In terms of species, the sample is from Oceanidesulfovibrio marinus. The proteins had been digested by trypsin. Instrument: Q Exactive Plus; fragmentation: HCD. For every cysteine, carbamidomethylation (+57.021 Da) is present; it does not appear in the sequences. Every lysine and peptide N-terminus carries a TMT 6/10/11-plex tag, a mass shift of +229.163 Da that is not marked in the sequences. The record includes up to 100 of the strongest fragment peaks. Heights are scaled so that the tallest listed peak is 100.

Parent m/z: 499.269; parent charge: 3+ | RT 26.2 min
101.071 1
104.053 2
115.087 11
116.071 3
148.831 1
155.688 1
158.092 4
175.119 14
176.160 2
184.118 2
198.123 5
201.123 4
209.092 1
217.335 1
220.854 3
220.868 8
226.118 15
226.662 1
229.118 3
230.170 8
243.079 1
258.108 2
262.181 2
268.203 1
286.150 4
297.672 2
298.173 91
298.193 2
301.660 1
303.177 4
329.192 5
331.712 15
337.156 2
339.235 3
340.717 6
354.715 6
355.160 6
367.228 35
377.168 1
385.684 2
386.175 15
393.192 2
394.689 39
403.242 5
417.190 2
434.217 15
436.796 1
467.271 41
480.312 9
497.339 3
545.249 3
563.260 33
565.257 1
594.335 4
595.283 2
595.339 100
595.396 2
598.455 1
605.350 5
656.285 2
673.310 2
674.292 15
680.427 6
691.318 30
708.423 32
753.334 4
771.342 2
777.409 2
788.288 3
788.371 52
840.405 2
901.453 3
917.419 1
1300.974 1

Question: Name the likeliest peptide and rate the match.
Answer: HIDLPQEMQR (confidence 99%)

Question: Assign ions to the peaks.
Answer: 101.071 imm(Q), 104.053 imm(M), 158.092 y1-NH3, 175.119 y1, 184.118 b1++, 198.123 internal PQ-CO, 201.123 internal ID-CO, 226.118 internal PQ, 229.118 internal ID, 230.170 tag ion, 258.108 internal QE, 286.150 y2-NH3, 298.173 b3++, 303.177 y2, 337.156 y5-H2O++, 339.235 a1, 354.715 b4++, 355.160 internal PQE, 367.228 b1, 385.684 y6-H2O++, 386.175 y6-NH3++, 394.689 y6++, 403.242 b5++, 417.190 y3-NH3, 434.217 y3, 467.271 b6++, 480.312 b2, 545.249 y4-H2O, 563.260 y4, 595.339 b3, 673.310 y5-H2O, 674.292 y5-NH3, 680.427 a4, 691.318 y5, 708.423 b4, 771.342 y6-NH3, 788.371 y6, 901.453 y7

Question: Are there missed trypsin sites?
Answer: None.

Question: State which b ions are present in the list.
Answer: b1, b2, b3, b4, b5 and b6.